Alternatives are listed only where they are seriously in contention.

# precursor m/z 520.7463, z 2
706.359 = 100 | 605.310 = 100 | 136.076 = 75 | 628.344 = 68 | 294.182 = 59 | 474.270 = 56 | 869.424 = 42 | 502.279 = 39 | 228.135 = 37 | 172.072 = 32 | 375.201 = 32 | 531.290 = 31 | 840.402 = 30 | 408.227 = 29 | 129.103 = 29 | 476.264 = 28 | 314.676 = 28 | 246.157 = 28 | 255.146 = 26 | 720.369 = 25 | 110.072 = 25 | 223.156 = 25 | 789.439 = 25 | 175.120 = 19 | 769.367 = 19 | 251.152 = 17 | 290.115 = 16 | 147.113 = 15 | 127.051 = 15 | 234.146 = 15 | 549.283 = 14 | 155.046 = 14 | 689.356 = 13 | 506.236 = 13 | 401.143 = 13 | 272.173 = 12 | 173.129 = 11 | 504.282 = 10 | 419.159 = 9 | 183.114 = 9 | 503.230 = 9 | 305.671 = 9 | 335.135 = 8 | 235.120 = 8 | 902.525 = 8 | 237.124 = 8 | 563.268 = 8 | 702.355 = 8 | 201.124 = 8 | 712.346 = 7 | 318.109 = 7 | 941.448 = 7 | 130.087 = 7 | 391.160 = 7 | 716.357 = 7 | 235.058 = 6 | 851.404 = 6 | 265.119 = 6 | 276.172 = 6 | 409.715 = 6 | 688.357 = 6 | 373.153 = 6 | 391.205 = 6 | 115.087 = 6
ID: GNYTMVEAR
Conf.: 99%
Mods: none; Precursor error: +2.3 ppm; Cleavages seen: 7 of 8; From protein: Ribosomal RNA small subunit methyltransferase G (rsmG, Q72CN3); Order not fixed by the main ion series: G1-N2
Annotation: y1 (175.120); y2 (246.157); y3 (375.201); y4 (474.270); y5 (605.310); y6 (706.359); y7 (869.424); b2 (172.072); b3 (335.135); y7-18 (851.404); b2-17 (155.046); b3-17 (318.109); b4-17 (419.159); immonium Y (136.076)

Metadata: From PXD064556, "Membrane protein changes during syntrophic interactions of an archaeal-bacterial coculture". The study covers Nitratidesulfovibrio vulgaris str. Hildenborough and Methanococcus maripaludis S2. The digesting enzyme was trypsin. Mass spectrometer Orbitrap Exploris 480, fragmentation HCD.